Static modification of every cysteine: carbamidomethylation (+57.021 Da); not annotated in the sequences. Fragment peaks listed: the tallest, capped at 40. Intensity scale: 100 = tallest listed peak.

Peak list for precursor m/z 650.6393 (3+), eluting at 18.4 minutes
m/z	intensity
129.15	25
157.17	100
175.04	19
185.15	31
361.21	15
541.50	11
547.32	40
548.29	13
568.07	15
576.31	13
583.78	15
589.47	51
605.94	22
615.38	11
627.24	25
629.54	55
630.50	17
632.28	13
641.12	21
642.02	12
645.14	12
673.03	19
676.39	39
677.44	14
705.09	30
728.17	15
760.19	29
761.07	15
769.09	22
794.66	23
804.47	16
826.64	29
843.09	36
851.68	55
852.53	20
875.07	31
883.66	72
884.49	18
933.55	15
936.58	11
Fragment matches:
- y1 +R, 175.04
- y3 +GE, 361.21
- y4 +W, 547.32
- y5 +E, 676.39
- y6 +K, 804.47
- y7 +E, 933.55
- y9^2 +AM[Oxidation], 576.31
- y10^2 +E, 641.12
- y11^2 +K, 705.09
- y12^2 +Q, 769.09
- y13^2 +D, 826.64
- y14^2 +N, 883.66
- y14^3, 589.47
- y15^3 +L, 627.24
- b2 +AL, 185.15
- a2 or y1-H2O, 157.17
- y4 M+1, 548.29
- y5 M+1, 677.44
Best hit: ALNDQKEAM[Oxidation]EKEWGER (0.99)
Modified residues: oxidation on M9 | Chemical formula: C81H128N24O30S | Monoisotopic mass: 1948.8949 Da | Precursor error: +0.6 ppm | Backbone bonds with an ion: 13 of 15 | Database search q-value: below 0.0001 | Protein's organism: Toxoplasma gondii | Stretches of unproven order: A8-M9, G14-E15

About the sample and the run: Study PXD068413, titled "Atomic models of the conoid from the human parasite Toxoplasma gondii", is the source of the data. Source species: Toxoplasma gondii. Proteins were proteolysed with trypsin. The instrument was Orbitrap Eclipse. The fragment scans are low resolution (about ±0.5 m/z).